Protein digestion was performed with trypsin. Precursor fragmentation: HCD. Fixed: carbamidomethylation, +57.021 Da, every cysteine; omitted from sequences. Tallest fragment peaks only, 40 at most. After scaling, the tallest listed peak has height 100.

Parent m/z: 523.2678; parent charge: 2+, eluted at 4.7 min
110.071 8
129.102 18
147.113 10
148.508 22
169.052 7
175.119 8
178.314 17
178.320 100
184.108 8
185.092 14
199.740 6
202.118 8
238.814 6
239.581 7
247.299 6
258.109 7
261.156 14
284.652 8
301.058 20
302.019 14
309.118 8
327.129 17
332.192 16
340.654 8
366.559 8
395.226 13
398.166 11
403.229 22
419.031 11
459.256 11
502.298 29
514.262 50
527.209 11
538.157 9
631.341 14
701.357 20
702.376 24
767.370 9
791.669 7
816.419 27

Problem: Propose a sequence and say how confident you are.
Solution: QTNAEVAANK
Match confidence: 0.99

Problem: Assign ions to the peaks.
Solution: 129.10 -> y1-H2O, 147.11 -> y1, 202.12 -> a2, 261.16 -> y2, 327.13 -> b3-NH3, 332.19 -> y3, 398.17 -> b4-NH3, 403.23 -> y4, 502.30 -> y5, 514.26 -> parent-H2O++, 527.21 -> b5-NH3, 631.34 -> y6, 702.38 -> y7, 767.37 -> b8-H2O, 816.42 -> y8

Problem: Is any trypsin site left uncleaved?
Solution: No, none.

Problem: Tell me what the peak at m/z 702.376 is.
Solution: That peak, m/z 702.376, is y7: the last 7 residues (AEVAANK), charge 1+.